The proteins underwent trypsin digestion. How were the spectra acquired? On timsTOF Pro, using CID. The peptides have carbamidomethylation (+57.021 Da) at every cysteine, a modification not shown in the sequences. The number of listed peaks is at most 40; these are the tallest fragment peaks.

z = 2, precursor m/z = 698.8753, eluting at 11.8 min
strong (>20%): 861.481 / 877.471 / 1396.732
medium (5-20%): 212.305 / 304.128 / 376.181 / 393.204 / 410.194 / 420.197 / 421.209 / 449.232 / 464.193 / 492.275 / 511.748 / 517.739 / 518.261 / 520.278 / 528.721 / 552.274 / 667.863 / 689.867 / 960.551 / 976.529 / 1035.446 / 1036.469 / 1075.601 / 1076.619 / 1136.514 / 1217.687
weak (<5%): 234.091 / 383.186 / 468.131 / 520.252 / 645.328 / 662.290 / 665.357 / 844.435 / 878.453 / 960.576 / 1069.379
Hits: {"YSAVVP(ox)VIQYNK": "40%"}
Fragment matches: [(304.128, "b3-H2O"), (421.209, "b4"), (492.275, "a5"), (520.278, "b5"), (552.274, "y4"), (665.357, "y5"), (689.867, "parent-H2O++"), (877.471, "y7"), (976.529, "y8"), (1075.601, "y9"), (1396.732, "parent")]